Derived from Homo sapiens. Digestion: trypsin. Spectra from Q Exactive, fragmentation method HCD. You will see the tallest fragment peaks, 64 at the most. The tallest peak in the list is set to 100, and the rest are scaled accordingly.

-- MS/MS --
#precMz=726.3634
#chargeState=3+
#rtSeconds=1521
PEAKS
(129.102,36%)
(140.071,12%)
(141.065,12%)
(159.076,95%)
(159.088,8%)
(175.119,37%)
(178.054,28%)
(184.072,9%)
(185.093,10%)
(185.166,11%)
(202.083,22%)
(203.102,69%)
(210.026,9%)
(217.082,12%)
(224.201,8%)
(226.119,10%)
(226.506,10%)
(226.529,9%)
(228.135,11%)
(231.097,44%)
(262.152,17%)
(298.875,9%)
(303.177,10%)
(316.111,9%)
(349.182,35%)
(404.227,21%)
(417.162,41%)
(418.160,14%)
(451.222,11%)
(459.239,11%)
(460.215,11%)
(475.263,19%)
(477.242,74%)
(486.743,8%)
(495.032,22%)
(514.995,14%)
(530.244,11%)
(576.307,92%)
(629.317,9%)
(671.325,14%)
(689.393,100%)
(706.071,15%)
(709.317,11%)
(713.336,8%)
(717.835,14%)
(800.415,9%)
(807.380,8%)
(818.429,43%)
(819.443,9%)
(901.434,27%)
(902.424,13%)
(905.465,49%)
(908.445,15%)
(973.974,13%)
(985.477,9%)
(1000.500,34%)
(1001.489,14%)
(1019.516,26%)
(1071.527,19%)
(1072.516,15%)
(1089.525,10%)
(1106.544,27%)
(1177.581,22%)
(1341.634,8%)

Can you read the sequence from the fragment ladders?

Taking the precursor at m/z 726.3634 with its charge of 3+, we get a neutral mass of 2176.068 Da.

y ladder (C-terminus first), start = water + proton (19.018):
y1 175.119: +156.101 = R
y2 262.152: +87.033 = S
y3 349.182: +87.030 = S
y4 477.242: +128.060 = Q
y5 576.307: +99.065 = V
y6 689.393: +113.086 = L/I
y7 818.429: +129.036 = E
y8 905.465: +87.036 = S
y9 1019.516: +114.051 = N
y10 1106.544: +87.028 = S
y11 1177.581: +71.037 = A
Difference between MH+ and the last y ion: 999.49 = a gap of unknown composition

Stepping through the b ions from the N-terminus, beginning from a proton (1.007):
b2 231.097: +230.090 = a gap consistent with E + T, or M + V
b3 417.162: +186.065 = E(+57.02)
b4 530.244: +113.082 = L/I
b 901.434: +371.190 = a gap of unknown composition
b 1000.500: +99.066 = V
b 1071.527: +71.027 = A

So far the sequence reads [230.090]E(cam)L[371.190]VASNSELVQSSR, with masses in place of the unread parts. Mass does not tell L from I, so L stands for either.

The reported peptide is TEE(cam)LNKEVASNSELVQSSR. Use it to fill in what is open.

230.090: TE, 230.090 by calculation
371.190: NKE, 371.180 by calculation
Its calculated mass is 2176.061 Da, and the precursor gives 2176.068.

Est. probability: 85%
Explained peaks:
141.07  int(AS-H2O)
159.08  int(AS)
175.12  y1+
184.07  int(SN-H2O)
202.08  int(SN)
203.10  a2+
217.08  int(SE)
228.14  int(LN)
231.10  b2+
262.15  y2+
316.11  int(EE(cam))
349.18  y3+
417.16  b3+
418.16  int(SNSE)
451.22  b7++
459.24  y4-H2O+
460.22  y4-NH3+
477.24  y4+
530.24  b4+
576.31  y5+
671.33  b12-H2O++
689.39  y6+
800.42  y7-H2O+
818.43  y7+
901.43  b7+
905.47  y8+
973.97  y17++
1000.50  b8+
1001.49  y9-H2O+
1019.52  y9+
1071.53  b9+
1089.53  y10-NH3+
1106.54  y10+
1177.58  y11+
1341.63  b12-H2O+